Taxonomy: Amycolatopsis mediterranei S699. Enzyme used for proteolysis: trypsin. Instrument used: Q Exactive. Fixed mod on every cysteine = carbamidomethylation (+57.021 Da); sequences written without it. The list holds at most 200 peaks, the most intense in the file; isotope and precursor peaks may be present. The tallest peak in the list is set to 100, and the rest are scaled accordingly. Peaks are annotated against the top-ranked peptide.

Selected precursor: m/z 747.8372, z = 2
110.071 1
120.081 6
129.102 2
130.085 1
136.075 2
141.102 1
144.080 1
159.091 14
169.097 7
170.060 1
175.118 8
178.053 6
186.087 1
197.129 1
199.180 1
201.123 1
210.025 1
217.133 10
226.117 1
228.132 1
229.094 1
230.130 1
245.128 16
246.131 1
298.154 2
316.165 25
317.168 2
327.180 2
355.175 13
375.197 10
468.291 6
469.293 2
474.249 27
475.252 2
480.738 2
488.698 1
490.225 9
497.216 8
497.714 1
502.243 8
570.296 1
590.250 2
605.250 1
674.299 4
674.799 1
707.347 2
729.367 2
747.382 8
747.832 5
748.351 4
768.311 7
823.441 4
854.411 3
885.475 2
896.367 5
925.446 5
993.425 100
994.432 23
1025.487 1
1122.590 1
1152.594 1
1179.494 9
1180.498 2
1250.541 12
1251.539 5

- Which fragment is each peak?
  175.118 y1, 375.197 y3, 490.225 y4, 605.250 y5, 768.311 y6, 896.367 y7, 993.425 y8, 497.216 y8^2, 1179.494 y9, 590.250 y9^2, 1250.541 y10, 674.299 y11^2, 245.128 b2, 316.165 b3, 502.243 b4, 488.698 y8-17^2, 298.154 b3-18, 217.133 a2, 474.249 a4, 747.832 precursor^2, 141.102 int(PA-28), 169.097 int(PA), 226.117 int(PQ), 355.175 int(PAW), 120.081 imm(F), 136.075 imm(Y), 159.091 imm(W), 246.131 b2+i, 317.168 b3+i, 475.252 a4+i, 497.714 y8^2+i, 674.799 y11^2+i, 994.432 y8+i, 1180.498 y9+i, 1251.539 y10+i

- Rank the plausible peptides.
  FPAWPQYDDAER
Estimated confidence: 99%

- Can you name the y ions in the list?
  y1, y3, y4, y5, y6, y7, y8, y9, y10 and y11.

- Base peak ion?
  For m/z 993.425, the assignment is y8: the last 8 residues (PQYDDAER), charge 1+.

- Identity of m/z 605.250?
  The m/z 605.250 peak is y5, meaning the last 5 residues (DDAER), charge 1+.

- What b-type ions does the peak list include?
  b2, b3 and b4.